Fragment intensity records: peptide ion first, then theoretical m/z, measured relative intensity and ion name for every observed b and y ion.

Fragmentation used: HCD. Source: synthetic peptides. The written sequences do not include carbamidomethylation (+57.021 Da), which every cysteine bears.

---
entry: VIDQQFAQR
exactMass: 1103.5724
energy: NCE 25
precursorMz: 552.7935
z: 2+
mass: [175.119, 213.160, 303.178, 328.187, 374.215, 446.717, 456.245, 503.259, 521.283, 584.304, 649.342, 777.400, 892.427, 1005.511]
abundance: [6, 38, 9, 9, 15, 9, 9, 12, 24, 6, 21, 15, 100, 6]
label: ["y1", "b2", "y2", "b3", "y3", "y7(2+)", "b4", "y8(2+)", "y4", "b5", "y5", "y6", "y7", "y8"]

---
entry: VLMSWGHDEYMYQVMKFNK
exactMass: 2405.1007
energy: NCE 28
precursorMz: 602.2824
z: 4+
mass: [147.113, 213.160, 261.156, 383.718, 408.224, 447.747, 529.279, 536.319, 578.266, 594.799, 597.273, 659.299, 667.360, 676.331, 688.310, 731.990, 740.852, 766.428, 769.685, 798.365, 866.895, 894.487, 895.405, 988.445, 1031.961, 1057.550]
abundance: [8, 45, 6, 3, 9, 4, 10, 8, 4, 3, 5, 23, 25, 4, 44, 100, 3, 25, 23, 8, 9, 17, 21, 9, 17, 9]
label: ["y1", "b2", "y2", "y6(2+)", "y3", "y7(2+)", "y8(2+)", "y4", "y13(3+)", "y9(2+)", "y14(3+)", "y15(3+)", "y5", "y10(2+)", "y16(3+)", "y17(3+)", "y11(2+)", "y6", "y18(3+)", "y12(2+)", "y13(2+)", "y7", "y14(2+)", "y15(2+)", "y16(2+)", "y8"]

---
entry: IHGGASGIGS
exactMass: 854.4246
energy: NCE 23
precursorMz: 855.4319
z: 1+
mass: [251.150, 308.172, 333.177, 365.193, 420.209, 436.230, 491.246, 523.262, 548.267, 580.284, 605.289, 693.368, 742.348, 750.389]
abundance: [8, 5, 1, 6, 2, 23, 1, 17, 3, 16, 48, 100, 17, 31]
label: ["b2", "b3", "y4", "b4", "y5", "b5", "y6", "b6", "y7", "b7", "y8", "b8", "y9", "b9"]

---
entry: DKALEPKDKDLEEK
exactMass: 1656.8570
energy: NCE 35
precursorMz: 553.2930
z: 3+
mass: [147.113, 244.129, 276.155, 279.150, 315.166, 381.206, 405.198, 428.250, 438.719, 449.237, 502.767, 513.285, 518.282, 551.293, 557.293, 570.798, 615.814, 627.340, 633.309, 654.346, 672.356, 691.862, 707.875, 756.383, 761.404, 782.441, 876.431, 897.468, 1004.526, 1101.579, 1140.589, 1230.621]
abundance: [20, 22, 28, 3, 18, 2, 4, 5, 4, 1, 6, 2, 20, 100, 11, 3, 5, 1, 12, 5, 21, 3, 73, 2, 11, 2, 19, 4, 5, 19, 2, 2]
label: ["y1", "b2", "y2", "b5(2+)", "b3", "y6(2+)", "y3", "b4", "y7(2+)", "b8(2+)", "y8(2+)", "b9(2+)", "y4", "y9(2+)", "b5", "b10(2+)", "y10(2+)", "b11(2+)", "y5", "b6", "y11(2+)", "b12(2+)", "y12(2+)", "b13(2+)", "y6", "b7", "y7", "b8", "y8", "y9", "b10", "y10"]

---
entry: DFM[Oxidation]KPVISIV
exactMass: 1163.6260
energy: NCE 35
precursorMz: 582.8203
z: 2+
mass: [118.086, 231.170, 263.103, 318.147, 318.202, 367.681, 410.138, 424.223, 431.286, 467.739, 538.233, 627.408, 635.286, 734.354, 755.503, 847.438, 902.538, 934.470, 1047.554]
abundance: [70, 79, 30, 4, 7, 4, 98, 7, 2, 23, 22, 9, 10, 74, 12, 51, 10, 100, 7]
label: ["y1", "y2", "b2", "b5(2+)", "y3", "b6(2+)", "b3", "b7(2+)", "y4", "b8(2+)", "b4", "y6", "b5", "b6", "y7", "b7", "y8", "b8", "b9"]

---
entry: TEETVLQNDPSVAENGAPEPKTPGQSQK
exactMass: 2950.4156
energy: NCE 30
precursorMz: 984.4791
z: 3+
mass: [147.113, 231.098, 275.171, 360.140, 362.203, 461.188, 485.769, 490.262, 547.283, 560.256, 598.817, 634.336, 644.336, 662.846, 673.340, 719.868, 745.384, 784.389, 801.399, 819.908, 869.442, 912.958, 961.484, 970.532, 1018.998, 1030.469, 1076.019, 1099.574, 1140.049, 1196.627, 1246.125, 1267.664, 1324.686, 1438.729, 1567.771, 1638.808, 1921.961]
abundance: [2, 72, 4, 43, 12, 42, 7, 3, 2, 19, 15, 2, 72, 4, 9, 5, 24, 8, 4, 13, 5, 3, 100, 53, 22, 4, 30, 2, 14, 88, 7, 7, 14, 9, 5, 10, 3]
label: ["y1", "b2", "y2", "b3", "y3", "b4", "y9(2+)", "y4", "y5", "b5", "y11(2+)", "y12(2+)", "y6", "y13(2+)", "b6", "y14(2+)", "y7", "y15(2+)", "b7", "y16(2+)", "y17(2+)", "y18(2+)", "y19(2+)", "y9", "y20(2+)", "b9", "y21(2+)", "y10", "y22(2+)", "y11", "y24(2+)", "y12", "y13", "y14", "y15", "y16", "y19"]

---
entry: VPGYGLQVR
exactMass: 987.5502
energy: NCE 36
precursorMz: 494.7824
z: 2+
mass: [175.119, 197.128, 254.150, 274.187, 402.246, 445.248, 515.330, 572.352, 735.415, 792.436, 889.489]
abundance: [9, 4, 2, 3, 5, 27, 6, 38, 34, 100, 19]
label: ["y1", "b2", "b3", "y2", "y3", "y8(2+)", "y4", "y5", "y6", "y7", "y8"]

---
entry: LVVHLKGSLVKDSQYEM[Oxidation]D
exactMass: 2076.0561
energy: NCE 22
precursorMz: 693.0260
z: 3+
mass: [134.045, 213.160, 281.080, 312.228, 410.123, 449.287, 474.305, 523.840, 562.371, 573.186, 587.887, 645.401, 688.917, 752.946, 788.277, 814.895, 834.478, 883.425, 898.999, 903.304, 932.959, 972.517, 1031.399, 1046.672, 1130.467]
abundance: [13, 18, 73, 3, 14, 3, 6, 10, 2, 15, 14, 9, 7, 30, 3, 3, 45, 9, 100, 3, 23, 8, 5, 6, 3]
label: ["y1", "b2", "y2", "b3", "y3", "b4", "b9(2+)", "b10(2+)", "b5", "y4", "b11(2+)", "b12(2+)", "b13(2+)", "b14(2+)", "y6", "y14(2+)", "b15(2+)", "y15(2+)", "b16(2+)", "y7", "y16(2+)", "b17(2+)", "y8", "b10", "y9"]

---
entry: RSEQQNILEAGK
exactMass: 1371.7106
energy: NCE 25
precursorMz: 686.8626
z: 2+
mass: [147.113, 204.134, 275.171, 372.175, 373.183, 404.214, 428.717, 485.259, 517.298, 549.781, 585.299, 629.300, 743.343, 856.427, 969.511, 1000.542, 1098.554, 1169.591, 1226.612]
abundance: [19, 49, 100, 3, 12, 34, 12, 13, 24, 15, 4, 5, 5, 41, 41, 6, 93, 39, 33]
label: ["y1", "y2", "y3", "b6(2+)", "b3", "y4", "b7(2+)", "b8(2+)", "y5", "b9(2+)", "b10(2+)", "b5", "b6", "b7", "b8", "y9", "b9", "b10", "b11"]

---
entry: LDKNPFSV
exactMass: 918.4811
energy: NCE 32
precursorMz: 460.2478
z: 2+
mass: [118.086, 205.118, 229.118, 357.213, 449.239, 471.256, 568.309, 691.377, 715.377, 802.409, 806.404]
abundance: [50, 100, 17, 8, 36, 51, 19, 19, 18, 9, 37]
label: ["y1", "y2", "b2", "b3", "y4", "b4", "b5", "y6", "b6", "b7", "y7"]

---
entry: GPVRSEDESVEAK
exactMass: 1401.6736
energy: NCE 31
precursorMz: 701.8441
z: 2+
mass: [147.113, 155.081, 218.150, 347.193, 410.251, 435.701, 446.261, 479.217, 528.751, 533.293, 575.273, 593.273, 626.326, 628.791, 662.336, 741.353, 777.362, 870.395, 957.427, 993.437, 1056.496, 1185.538, 1256.575]
abundance: [46, 3, 94, 29, 8, 2, 7, 13, 11, 12, 2, 12, 7, 3, 26, 48, 3, 22, 34, 7, 49, 100, 44]
label: ["y1", "b2", "y2", "y3", "b4", "b8(2+)", "y4", "b9(2+)", "b10(2+)", "y5", "y10(2+)", "b11(2+)", "b6", "b12(2+)", "y6", "b7", "y7", "b8", "b9", "y9", "b10", "b11", "b12"]